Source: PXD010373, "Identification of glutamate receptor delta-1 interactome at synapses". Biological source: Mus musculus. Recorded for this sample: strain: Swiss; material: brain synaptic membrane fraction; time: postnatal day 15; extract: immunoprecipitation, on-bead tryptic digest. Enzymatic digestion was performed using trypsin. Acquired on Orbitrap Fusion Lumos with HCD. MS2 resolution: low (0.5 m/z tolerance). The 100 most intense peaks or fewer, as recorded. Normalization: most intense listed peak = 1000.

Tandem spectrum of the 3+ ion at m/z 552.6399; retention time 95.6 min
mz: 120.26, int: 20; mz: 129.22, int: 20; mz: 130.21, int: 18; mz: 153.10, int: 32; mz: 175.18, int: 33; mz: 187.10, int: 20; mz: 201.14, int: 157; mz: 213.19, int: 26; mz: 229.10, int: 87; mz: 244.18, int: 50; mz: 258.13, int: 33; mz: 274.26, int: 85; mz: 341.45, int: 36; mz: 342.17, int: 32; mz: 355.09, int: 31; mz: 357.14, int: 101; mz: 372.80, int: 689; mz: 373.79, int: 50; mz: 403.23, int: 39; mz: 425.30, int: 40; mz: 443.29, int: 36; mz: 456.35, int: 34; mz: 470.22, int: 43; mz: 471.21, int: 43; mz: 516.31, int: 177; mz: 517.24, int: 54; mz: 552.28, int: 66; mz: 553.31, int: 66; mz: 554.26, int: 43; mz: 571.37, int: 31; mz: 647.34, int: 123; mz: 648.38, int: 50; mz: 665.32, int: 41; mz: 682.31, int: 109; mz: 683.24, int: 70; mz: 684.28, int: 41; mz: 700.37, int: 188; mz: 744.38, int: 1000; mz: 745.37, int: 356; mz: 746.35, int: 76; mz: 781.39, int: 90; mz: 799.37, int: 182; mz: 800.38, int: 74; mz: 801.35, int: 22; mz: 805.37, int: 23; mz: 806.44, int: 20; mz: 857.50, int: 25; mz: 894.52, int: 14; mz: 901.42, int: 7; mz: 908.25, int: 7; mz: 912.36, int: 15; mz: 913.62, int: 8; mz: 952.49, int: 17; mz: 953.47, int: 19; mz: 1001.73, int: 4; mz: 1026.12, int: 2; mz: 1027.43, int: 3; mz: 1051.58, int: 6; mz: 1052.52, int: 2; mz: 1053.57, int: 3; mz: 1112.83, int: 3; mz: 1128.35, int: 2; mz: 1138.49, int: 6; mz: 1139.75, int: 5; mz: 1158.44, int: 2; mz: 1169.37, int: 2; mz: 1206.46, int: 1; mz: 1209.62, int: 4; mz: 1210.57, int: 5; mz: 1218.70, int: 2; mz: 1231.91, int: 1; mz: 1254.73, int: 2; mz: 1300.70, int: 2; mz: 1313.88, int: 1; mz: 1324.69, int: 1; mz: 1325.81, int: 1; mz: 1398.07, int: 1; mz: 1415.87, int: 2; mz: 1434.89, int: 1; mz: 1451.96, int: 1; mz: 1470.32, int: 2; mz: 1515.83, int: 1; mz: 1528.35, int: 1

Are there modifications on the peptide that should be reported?
None.

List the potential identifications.
QEVLTEVIPMLEVR
Confidence in the match: 99%

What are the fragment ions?
y1 (175.18) | b2 (258.13) | y2 (274.26) | b3 (357.14) | y6(2+) (372.80) | y3 (403.23) | b4 (470.22) | y4 (516.31) | y4 isotope (517.24) | b5 (571.37) | y5 (647.34) | y5 isotope (648.38) | b6-18 (682.31) | b6 (700.37) | y6 (744.38) | y6 isotope (745.37) | b7-18 (781.39) | b7 (799.37) | b7 isotope (800.38) | y7 (857.50)

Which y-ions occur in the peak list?
y1, y2, y3, y4, y5, y6 and y7.